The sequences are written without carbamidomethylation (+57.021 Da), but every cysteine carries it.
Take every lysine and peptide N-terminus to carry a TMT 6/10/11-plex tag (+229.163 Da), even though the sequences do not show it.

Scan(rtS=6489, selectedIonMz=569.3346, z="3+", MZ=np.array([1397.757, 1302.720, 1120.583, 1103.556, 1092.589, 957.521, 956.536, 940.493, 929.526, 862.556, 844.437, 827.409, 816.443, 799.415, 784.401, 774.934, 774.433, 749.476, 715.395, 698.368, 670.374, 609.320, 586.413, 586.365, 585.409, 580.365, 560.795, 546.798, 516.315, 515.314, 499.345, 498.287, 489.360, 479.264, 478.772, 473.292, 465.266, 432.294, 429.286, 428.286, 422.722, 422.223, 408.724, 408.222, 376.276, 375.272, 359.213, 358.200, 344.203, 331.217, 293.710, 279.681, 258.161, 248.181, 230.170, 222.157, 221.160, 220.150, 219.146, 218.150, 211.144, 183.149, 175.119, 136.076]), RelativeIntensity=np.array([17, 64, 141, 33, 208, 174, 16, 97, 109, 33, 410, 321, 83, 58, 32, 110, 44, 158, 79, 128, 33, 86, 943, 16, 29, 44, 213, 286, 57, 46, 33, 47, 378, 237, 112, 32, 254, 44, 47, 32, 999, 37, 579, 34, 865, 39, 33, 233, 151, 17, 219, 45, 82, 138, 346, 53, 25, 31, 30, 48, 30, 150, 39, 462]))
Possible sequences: {"ERAEEIYPIK": "99%"}
Modified residues: only the fixed ones | Chemical formula: C72[13C]8H130N16[15N]2O22 | Monoisotopic mass: 1704.9816 Da | Cleavages seen: 8 of 9 | Protein's organism: Homo sapiens
Identified fragments:
m/z 376.276: y1
m/z 489.360: y2
m/z 586.413: y3
m/z 293.710: y3++
m/z 749.476: y4
m/z 862.556: y5
m/z 359.213: b1
m/z 515.314: b2
m/z 258.161: b2++
m/z 715.395: b4
m/z 358.200: b4++
m/z 844.437: b5
m/z 422.722: b5++
m/z 957.521: b6
m/z 479.264: b6++
m/z 1120.583: b7
m/z 560.795: b7++
m/z 609.320: b8++
m/z 498.287: b2-NH3
m/z 698.368: b4-NH3
m/z 827.409: b5-NH3
m/z 940.493: b6-NH3
m/z 1103.556: b7-NH3
m/z 331.217: a1
m/z 816.443: a5
m/z 929.526: a6
m/z 1092.589: a7
m/z 183.149: internal PI-CO
m/z 211.144: internal PI
m/z 136.076: Y immonium
m/z 230.170: cleaved tag

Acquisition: Sample: Homo sapiens. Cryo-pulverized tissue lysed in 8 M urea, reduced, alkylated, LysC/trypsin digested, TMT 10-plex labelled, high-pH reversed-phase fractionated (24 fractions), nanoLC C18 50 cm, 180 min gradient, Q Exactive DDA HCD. The sample: material: lung tissue; clinical group: never-smoker lung adenocarcinoma without EGFR or ALK alteration; extract: tryptic peptides, high-pH reversed-phase fraction, global proteome; fraction: 6. Proteolytic enzyme: trypsin. Instrument: Q Exactive, HCD.